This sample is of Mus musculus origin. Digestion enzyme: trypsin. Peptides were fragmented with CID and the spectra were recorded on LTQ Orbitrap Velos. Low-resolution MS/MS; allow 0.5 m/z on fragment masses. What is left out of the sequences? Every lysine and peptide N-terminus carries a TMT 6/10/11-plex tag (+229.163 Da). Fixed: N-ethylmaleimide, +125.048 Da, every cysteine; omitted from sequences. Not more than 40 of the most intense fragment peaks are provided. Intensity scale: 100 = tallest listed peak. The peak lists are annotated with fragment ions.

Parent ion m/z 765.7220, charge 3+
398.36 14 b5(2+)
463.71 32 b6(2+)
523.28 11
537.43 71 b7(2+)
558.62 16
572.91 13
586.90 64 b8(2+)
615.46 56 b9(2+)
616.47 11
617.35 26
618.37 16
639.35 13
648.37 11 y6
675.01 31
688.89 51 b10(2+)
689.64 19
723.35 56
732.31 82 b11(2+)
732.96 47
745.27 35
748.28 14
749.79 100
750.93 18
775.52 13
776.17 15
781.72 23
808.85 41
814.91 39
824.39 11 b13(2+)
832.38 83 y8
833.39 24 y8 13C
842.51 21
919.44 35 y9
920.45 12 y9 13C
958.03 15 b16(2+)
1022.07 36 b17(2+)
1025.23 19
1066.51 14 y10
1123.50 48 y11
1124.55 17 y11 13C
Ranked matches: {"TPTHEMFVGFSPSPVAQPH": 0.99}
Elemental formula: C102[13C]4H156N25[15N]O29S
Precursor mass error: +3.7 ppm
Intensity explained: 53%
Bond coverage: 10 of 18
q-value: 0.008
Protein's organism: Mus musculus
Peptide ends: one end was not made by the enzyme